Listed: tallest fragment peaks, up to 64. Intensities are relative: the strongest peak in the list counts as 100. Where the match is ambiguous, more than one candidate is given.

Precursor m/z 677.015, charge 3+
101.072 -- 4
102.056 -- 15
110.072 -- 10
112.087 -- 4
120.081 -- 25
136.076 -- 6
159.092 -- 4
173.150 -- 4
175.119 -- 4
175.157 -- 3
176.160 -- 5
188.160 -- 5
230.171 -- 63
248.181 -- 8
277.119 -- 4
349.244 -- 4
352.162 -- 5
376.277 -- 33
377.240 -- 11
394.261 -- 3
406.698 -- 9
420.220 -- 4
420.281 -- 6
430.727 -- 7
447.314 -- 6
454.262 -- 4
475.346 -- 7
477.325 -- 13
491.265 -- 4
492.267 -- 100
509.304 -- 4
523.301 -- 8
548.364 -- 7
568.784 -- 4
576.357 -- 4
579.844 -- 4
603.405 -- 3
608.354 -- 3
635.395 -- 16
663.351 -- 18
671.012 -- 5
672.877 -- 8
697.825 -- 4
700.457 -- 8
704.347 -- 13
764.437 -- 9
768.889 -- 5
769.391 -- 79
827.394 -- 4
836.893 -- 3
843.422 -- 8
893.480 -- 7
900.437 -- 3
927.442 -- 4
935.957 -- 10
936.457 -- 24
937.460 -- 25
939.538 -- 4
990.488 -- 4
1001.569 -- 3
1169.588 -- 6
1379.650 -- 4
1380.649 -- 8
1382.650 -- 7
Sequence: [TMT6plex]-FDPDRFEEESATK[TMT6plex], 99%
PTMs: a TMT 6/10/11-plex tag on the N-terminus and a TMT 6/10/11-plex tag on K13
Monoisotopic mass: 2028.0206 Da
Measured neutral mass: 2028.023 Da
Residues the ladder does not order: P3-D4, F6-E7
Peak assignments:
b2: 492.267
y11 2+: 769.391
intact tag: 230.171
y1: 376.277
imm F: 120.081
y9 2+: 663.351
y4: 635.395
imm E: 102.056
b4: 704.347
y2: 477.325
b1: 377.240
y5: 764.437
b5-NH3: 843.422
y3: 548.364
y6: 893.480
b5 2+: 430.727
y8: 1169.588
precursor-H2O 3+: 671.012
b7 2+: 568.784
a1: 349.244
b6-NH3: 990.488
b9 2+: 697.825
int FE: 277.119
imm R-NH3: 112.087

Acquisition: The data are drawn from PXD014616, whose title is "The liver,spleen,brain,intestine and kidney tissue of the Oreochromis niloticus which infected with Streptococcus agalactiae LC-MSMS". The sample under study is from Oreochromis niloticus niloticus. Conditions of this sample: fraction: 5. Digestion enzyme: trypsin. Fragmentation by HCD; spectra measured on Q Exactive.